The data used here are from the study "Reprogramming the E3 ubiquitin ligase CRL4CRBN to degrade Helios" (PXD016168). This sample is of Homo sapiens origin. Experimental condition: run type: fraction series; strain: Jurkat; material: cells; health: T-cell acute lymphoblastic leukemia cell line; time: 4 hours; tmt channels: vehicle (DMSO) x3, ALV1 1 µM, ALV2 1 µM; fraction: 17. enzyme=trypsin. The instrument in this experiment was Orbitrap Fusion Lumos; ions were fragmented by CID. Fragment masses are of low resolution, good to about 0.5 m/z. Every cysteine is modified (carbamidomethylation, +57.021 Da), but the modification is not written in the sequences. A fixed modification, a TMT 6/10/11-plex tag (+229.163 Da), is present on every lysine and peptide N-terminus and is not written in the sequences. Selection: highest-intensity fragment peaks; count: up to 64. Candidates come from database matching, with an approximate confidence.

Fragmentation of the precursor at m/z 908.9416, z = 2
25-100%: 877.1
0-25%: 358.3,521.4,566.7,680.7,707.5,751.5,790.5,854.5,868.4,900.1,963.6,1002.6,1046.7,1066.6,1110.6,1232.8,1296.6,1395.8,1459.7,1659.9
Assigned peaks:
521.4 b_2
707.5 b_3
751.5 y_4
854.5 b_4
900.1 parent-H2O 2+
963.6 y_6
1066.6 b_6
1110.6 y_7
1296.6 y_8
1459.7 y_9
Proposed peptide: QYWM(+15.99)PDSQCK (0.99)
Modified residues: oxidation on M4 | Chemical formula: C74[13C]8H123N17[15N]2O23S2 | Theoretical neutral mass: 1815.8690 Da | Mass error: -0.2 ppm | Bond coverage: 5 of 9 | From protein: 1-phosphatidylinositol 3-phosphate 5-kinase (PIKFYVE, Q9Y2I7) | Protein's organism: Homo sapiens | Measured neutral mass: 1815.869 Da | Order taken from the database: P5-D6, S7-K10